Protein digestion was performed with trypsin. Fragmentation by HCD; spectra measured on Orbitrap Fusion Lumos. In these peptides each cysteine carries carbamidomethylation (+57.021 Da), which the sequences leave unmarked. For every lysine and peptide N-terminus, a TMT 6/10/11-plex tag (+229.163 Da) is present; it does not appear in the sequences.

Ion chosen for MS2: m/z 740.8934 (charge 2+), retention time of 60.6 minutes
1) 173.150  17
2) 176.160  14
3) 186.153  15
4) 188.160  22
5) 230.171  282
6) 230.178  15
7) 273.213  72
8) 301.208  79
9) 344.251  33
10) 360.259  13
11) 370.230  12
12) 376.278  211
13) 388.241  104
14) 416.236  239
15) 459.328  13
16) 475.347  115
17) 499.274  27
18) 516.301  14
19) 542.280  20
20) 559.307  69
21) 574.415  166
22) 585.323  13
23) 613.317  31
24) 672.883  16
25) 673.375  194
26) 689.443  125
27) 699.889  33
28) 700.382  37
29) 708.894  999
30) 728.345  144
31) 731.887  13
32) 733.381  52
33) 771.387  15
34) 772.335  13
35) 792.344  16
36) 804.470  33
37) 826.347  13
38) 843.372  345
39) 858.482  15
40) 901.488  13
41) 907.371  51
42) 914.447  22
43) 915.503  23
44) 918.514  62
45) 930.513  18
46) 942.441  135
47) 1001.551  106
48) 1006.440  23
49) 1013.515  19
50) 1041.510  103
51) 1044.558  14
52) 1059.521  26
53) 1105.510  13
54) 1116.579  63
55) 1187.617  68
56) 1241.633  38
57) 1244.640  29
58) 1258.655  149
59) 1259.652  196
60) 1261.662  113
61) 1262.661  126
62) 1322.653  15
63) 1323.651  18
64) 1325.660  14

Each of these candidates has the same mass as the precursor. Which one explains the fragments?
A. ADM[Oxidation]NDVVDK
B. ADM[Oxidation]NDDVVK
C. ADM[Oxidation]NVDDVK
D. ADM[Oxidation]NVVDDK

Choose B, ADM[Oxidation]NDDVVK. The counts of b and y ions that match are 8 for A, 12 for B, 8 for C and 6 for D.

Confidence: almost certain
Labelled peaks: 230.17 -> tag ion | 273.21 -> a1 | 301.21 -> b1 | 376.28 -> y1 | 388.24 -> a2 | 416.24 -> b2 | 475.35 -> y2 | 499.27 -> b3-CH4SO | 574.42 -> y3 | 613.32 -> b4-CH4SO | 689.44 -> y4 | 708.89 -> parent-CH4SO++ | 728.35 -> b5-CH4SO | 731.89 -> parent-H2O++ | 792.34 -> b5 | 804.47 -> y5 | 843.37 -> b6-CH4SO | 901.49 -> y6-NH3 | 907.37 -> b6 | 918.51 -> y6 | 942.44 -> b7-CH4SO | 1001.55 -> y7-CH4SO | 1006.44 -> b7 | 1041.51 -> b8-CH4SO | 1105.51 -> b8 | 1116.58 -> y8-CH4SO